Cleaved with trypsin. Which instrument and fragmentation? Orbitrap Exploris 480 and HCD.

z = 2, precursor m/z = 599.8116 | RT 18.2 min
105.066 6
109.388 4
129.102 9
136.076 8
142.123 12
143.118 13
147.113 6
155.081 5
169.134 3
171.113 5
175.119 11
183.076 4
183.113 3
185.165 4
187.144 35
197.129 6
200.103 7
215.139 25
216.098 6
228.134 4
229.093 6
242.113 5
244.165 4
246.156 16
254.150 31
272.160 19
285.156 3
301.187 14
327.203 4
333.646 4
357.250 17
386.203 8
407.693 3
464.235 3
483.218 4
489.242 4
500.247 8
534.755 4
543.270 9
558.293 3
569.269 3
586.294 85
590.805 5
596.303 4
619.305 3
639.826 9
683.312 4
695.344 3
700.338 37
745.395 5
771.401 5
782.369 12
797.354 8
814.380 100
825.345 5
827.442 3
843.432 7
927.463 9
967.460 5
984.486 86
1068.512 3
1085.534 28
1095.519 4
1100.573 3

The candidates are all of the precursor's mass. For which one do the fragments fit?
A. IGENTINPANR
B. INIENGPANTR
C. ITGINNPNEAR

Option C, ITGINNPNEAR. b and y ions matched: 4 for A, 5 for B and 14 for C.

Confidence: very strong
Labelled peaks: [(143.118, "internal-GI-28"), (171.113, "internal-GI"), (175.119, "y1"), (187.144, "a2"), (197.129, "b2-18"), (215.139, "b2"), (228.134, "internal-IN"), (229.093, "internal-NN"), (244.165, "a3"), (246.156, "y2"), (254.150, "b3-18"), (272.160, "b3"), (285.156, "internal-GIN"), (386.203, "internal-TGIN"), (407.693, "y7^2+"), (464.235, "y8^2+"), (489.242, "y4"), (534.755, "y10-17^2+"), (543.270, "y10^2+"), (569.269, "y5-17"), (586.294, "y5"), (590.805, "p-18^2+"), (596.303, "b6-17"), (683.312, "y6-17"), (700.338, "y6"), (797.354, "y7-17"), (814.380, "y7"), (927.463, "y8"), (967.460, "y9-17"), (984.486, "y9"), (1068.512, "y10-17"), (1085.534, "y10")]